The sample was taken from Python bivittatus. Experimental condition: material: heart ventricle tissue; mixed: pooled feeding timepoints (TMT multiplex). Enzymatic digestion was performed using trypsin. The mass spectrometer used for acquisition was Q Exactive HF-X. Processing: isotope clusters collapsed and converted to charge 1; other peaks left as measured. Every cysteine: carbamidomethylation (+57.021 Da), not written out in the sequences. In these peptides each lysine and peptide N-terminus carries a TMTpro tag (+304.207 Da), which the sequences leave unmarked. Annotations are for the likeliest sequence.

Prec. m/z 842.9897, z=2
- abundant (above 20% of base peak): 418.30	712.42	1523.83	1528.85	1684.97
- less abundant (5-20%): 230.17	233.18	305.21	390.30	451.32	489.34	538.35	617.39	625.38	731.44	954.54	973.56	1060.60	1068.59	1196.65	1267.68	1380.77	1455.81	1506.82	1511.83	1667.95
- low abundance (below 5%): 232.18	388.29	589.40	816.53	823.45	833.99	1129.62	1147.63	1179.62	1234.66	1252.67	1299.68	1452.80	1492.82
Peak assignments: {"451.32": "y1 +K", "538.35": "y2 +S", "625.38": "y3 +S", "712.42": "y4 +S", "954.54": "y6 +LE", "1068.59": "y7 +N", "1196.65": "y8 +Q", "1267.68": "y9 +A", "418.30": "b1 +L", "489.34": "b2 +A", "617.39": "b3 +Q", "731.44": "b4 +N", "973.56": "b6 +LE", "1060.60": "b7 +S", "1147.63": "b8 +S", "1234.66": "b9 +S", "823.45": "y5-H2O", "1179.62": "y8-NH3", "1129.62": "b8-H2O", "390.30": "a1", "589.40": "a3", "833.99": "prec-H2O²⁺", "1684.97": "prec", "305.21": "cleaved tag"}
Hits:
* LAQNLESSSK, 99%
Chemical formula: C60[13C]14H127N15[15N]4O24 | Calculated mass: 1683.9652 Da | Intensity explained: 64% | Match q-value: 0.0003 | From protein: Dystrophin-like (LOC103062955, A0A9F5MVI1) | Position in protein: 532-541 | Organism: Python bivittatus